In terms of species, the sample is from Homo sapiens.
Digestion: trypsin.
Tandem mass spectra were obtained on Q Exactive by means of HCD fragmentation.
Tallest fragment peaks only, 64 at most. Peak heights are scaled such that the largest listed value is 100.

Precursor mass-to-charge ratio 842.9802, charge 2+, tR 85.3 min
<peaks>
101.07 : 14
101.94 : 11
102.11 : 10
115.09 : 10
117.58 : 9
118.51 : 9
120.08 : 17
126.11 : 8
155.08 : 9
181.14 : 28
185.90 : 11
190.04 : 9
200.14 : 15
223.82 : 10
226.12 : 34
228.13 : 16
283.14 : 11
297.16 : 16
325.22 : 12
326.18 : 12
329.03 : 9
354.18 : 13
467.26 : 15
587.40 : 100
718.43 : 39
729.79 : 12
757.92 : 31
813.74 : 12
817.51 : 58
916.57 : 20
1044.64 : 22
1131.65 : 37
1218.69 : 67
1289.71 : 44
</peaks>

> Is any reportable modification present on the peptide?
Yes. Modification(s): a heavy SILAC label on R16.

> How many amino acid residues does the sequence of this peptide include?
Peptide length = 16 residues.

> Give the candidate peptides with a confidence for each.
LGPQASSQVVMPPLVR(+6.02) - 0.99

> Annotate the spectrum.
* 101.07 = immonium Q
* 155.08 = internal GP
* 181.14 = y1
* 200.14 = internal QV-CO
* 226.12 = internal PQ
* 228.13 = internal QV
* 283.14 = internal GPQ
* 297.16 = internal PQA
* 354.18 = internal GPQA
* 467.26 = b5
* 587.40 = y5
* 718.43 = y6
* 757.92 = y14++
* 817.51 = y7
* 916.57 = y8
* 1044.64 = y9
* 1131.65 = y10
* 1218.69 = y11
* 1289.71 = y12

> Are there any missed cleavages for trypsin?
It has none.

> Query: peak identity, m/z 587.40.
At m/z 587.40: y5, corresponding to the last 5 residues (PPLVR), charge 1+.

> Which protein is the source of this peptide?
Transcriptional repressor p66-alpha (GATAD2A, Q86YP4), residues 234 to 249.

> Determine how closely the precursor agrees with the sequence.
Theoretical m/z = 842.9791, thus error = +1.2 ppm.